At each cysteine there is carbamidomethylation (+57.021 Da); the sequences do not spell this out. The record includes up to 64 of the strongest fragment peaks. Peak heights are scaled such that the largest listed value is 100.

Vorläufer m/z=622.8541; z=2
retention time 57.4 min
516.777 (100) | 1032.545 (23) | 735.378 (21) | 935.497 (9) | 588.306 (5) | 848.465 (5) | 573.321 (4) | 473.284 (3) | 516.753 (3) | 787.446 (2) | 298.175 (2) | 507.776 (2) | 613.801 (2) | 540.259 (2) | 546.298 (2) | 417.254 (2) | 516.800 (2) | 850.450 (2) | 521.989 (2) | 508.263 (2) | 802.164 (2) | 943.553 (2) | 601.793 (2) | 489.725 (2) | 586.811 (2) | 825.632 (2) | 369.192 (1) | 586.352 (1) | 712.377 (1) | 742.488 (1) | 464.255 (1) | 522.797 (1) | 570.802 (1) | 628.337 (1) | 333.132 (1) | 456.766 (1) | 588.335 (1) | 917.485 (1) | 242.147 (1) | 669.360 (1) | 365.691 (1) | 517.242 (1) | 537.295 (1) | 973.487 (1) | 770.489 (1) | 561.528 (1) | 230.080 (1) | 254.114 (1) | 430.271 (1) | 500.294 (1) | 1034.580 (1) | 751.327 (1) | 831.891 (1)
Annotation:
* 473.284 = y4
* 588.306 = y5
* 735.378 = y6
* 848.465 = y7
* 935.497 = y8
* 1032.545 = y9
* 516.777 = y9^2
* 573.321 = y10^2
* 917.485 = y8-H2O
* 507.776 = y9-H2O^2
* 508.263 = y9-NH3^2
* 298.175 = internal-IPS
Call: VIPSIFDAVQR [99%]
Modified residues: none
Elemental formula: C57H93N15O16
Calculated mass: 1243.6925 Da
Share of listed intensity explained: 75%
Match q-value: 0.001
Source protein: Indoleamine 2,3-dioxygenase 1 (IDO1, F1N7C5)
Organism: Bos taurus
Measured neutral mass: 1243.694 Da
Residues the ladder does not order: A8-R11

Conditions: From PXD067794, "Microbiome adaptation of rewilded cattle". The biological material was derived from Bos taurus. Sample conditions: material: feces; setting: rewilded free-ranging herd, forest and coastal foraging; extract: microbial cell protein, in-gel tryptic digest. The protein sample was treated with trypsin for digestion. The mass spectrometer used for acquisition was timsTOF Pro.